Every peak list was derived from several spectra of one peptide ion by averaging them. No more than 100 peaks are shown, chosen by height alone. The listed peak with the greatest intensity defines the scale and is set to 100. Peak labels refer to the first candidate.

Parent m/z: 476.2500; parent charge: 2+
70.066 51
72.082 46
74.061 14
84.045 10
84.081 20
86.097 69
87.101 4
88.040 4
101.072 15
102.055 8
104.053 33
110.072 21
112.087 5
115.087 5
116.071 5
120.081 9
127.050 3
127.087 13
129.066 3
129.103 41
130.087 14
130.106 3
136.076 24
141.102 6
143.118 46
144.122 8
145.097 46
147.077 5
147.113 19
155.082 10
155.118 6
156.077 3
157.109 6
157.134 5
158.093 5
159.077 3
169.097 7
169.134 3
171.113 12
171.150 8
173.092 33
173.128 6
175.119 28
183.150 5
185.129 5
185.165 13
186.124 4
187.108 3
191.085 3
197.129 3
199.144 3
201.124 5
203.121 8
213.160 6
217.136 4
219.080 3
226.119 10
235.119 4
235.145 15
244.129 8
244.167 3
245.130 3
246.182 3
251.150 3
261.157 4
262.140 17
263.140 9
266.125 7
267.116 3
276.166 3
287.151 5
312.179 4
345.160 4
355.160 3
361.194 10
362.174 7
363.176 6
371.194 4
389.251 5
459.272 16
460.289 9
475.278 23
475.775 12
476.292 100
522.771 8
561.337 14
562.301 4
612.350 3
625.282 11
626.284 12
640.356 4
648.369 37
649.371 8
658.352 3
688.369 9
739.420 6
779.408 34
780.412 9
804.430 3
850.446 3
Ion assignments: y1 +R (175.12), y2 +T (276.17), y3 +I (389.25), y4 +A (460.29), y5 +T (561.34), y6 +S (648.37), y7 +M (779.41), y8 +A (850.45), b2 +TA (173.09), y1-H2O (157.11), y1-NH3 (158.09), b2-H2O (155.08), a1 (74.06), a2 (145.10), L/I immonium (86.10), M immonium (104.05), R-NH3 immonium (112.09), L/I immonium M+1 (87.10), y6 M+1 (649.37), y7 M+1 (780.41)
Top candidate: TAMSTAITR (confidence 0.99)
Mods: none; Elemental formula: C38H70N12O14S; Theoretical neutral mass: 950.4855 Da; Explained intensity: 31%; Bonds covered: 8 of 8; Order taken from the database: none

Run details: Sampled organism(s): Escherichia coli. Precursors were fragmented using HCD.